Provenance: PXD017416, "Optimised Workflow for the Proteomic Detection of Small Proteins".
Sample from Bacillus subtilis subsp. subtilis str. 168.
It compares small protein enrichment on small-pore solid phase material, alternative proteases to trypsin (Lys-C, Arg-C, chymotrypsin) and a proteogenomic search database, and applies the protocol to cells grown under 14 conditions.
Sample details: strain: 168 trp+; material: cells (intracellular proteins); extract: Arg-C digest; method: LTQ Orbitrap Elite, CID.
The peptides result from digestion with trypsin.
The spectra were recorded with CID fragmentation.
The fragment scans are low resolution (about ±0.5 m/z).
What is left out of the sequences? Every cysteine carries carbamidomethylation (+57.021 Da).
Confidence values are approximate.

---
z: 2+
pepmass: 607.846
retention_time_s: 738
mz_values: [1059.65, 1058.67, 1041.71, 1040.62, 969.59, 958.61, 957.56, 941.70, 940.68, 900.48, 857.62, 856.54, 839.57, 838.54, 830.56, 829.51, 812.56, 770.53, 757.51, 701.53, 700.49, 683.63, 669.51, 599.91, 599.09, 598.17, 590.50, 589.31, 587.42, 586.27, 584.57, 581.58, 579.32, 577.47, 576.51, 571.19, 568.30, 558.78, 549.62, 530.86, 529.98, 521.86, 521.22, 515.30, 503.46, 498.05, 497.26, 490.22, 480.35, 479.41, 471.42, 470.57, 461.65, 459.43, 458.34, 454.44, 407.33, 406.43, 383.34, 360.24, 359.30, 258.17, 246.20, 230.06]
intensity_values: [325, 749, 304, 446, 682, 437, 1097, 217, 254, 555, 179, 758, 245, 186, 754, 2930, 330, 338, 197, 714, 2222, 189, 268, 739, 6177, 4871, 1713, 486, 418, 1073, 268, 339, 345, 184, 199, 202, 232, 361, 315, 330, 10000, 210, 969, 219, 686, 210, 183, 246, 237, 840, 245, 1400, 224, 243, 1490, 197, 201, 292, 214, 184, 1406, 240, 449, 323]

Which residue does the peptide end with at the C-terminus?
Arginine [R].

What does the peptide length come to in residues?
Residue count: 11.

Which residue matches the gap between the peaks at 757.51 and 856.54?
Here the gap is 99.03, a match for valine (V) with its residue mass of 99.07.

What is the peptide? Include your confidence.
GVTQENKVIAR (0.99)

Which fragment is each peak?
[(246.20, "y2"), (258.17, "b3"), (359.30, "y3"), (360.24, "y3 M+1"), (458.34, "y4"), (459.43, "y4 M+1"), (470.57, "y8-H2O++"), (479.41, "y8++"), (497.26, "b5-H2O"), (515.30, "b5"), (529.98, "y9++"), (586.27, "y5"), (587.42, "y5 M+1"), (599.09, "parent-H2O++"), (700.49, "y6"), (701.53, "y6 M+1"), (757.51, "b7"), (812.56, "y7-NH3"), (829.51, "y7"), (830.56, "y7 M+1"), (838.54, "b8-H2O"), (856.54, "b8"), (857.62, "b8 M+1"), (957.56, "y8"), (958.61, "y8 M+1"), (969.59, "b9"), (1058.67, "y9"), (1059.65, "y9 M+1")]

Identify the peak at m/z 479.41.
The annotation at m/z 479.41 is y8++, which stands for the last 8 residues (QENKVIAR), charge 2+.

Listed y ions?
y2, y3, y4, y5, y6, y7, y8 and y9.